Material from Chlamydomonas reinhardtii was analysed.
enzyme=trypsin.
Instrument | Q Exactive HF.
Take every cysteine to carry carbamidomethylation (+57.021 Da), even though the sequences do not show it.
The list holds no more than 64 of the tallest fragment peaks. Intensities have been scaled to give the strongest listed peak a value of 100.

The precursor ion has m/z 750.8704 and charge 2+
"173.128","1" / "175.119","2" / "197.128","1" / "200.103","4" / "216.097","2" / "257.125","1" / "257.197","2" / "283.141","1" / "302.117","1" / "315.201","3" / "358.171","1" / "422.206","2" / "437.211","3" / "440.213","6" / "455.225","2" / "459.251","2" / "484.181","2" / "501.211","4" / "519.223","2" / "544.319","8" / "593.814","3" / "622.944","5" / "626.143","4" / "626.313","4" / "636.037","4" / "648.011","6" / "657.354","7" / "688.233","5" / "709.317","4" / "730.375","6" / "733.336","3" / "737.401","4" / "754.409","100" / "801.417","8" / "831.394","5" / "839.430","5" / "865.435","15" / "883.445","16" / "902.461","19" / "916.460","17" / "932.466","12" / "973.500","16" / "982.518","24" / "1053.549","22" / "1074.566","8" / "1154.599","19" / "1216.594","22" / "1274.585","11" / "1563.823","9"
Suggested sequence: GAAM[Oxidation]TAVEPPTGSPAK
Match confidence: near certain, 99%
Elemental formula: C63H105N17O23S | Calculated mass: 1499.7290 Da | Explained intensity: 52% | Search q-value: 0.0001 | Protein's organism: Chlamydomonas reinhardtii | Measured neutral mass: 1499.726 Da
Fragment ions:
315.201 → y3
459.251 → y5
657.354 → y7
754.409 → y8
883.445 → y9
982.518 → y10
1053.549 → y11
1154.599 → y12
200.103 → b3
519.223 → b6
865.435 → y9-H2O
283.141 → b4-CH4SO
455.225 → b6-CH4SO
501.211 → b6-H2O
440.213 → int. PPTGS